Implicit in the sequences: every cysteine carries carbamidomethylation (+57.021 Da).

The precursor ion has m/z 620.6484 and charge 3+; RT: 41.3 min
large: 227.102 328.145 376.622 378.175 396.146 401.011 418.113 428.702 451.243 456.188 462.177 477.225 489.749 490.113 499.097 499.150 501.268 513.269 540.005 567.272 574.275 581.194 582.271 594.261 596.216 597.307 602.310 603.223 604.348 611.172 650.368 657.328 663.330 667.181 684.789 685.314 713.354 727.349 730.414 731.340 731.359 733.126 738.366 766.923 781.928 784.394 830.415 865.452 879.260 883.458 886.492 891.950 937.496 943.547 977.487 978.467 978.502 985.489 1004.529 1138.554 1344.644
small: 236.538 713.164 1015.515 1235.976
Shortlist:
* AAEQLGDVVFVETPEAGK (prob. 90%)
Mods: none | Calculated mass: 1858.9313 Da | Mass error: -4.2 ppm | Matched intensity: 31% | Cleavages seen: 8 of 17 | Protein: Glycine cleavage system H protein (gcvH, B8H4V5) | Position in protein: 25-42 | Measured neutral mass: 1858.923 Da
Matched peaks:
501.268 → y5
602.310 → y6
731.359 → y7
830.415 → y8
977.487 → y9
513.269 → b5
685.314 → b7
784.394 → b8
883.458 → b9
713.354 → y7-H2O
865.452 → b9-H2O

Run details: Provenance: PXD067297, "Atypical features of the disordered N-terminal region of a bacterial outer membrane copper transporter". Species sampled: Caulobacter vibrioides NA1000. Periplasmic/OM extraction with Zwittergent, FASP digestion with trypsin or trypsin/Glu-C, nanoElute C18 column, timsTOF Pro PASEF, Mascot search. Experimental condition: strain: NA1000; medium: PYE. For digestion, trypsin was used. Tandem mass spectra were obtained on timsTOF Pro.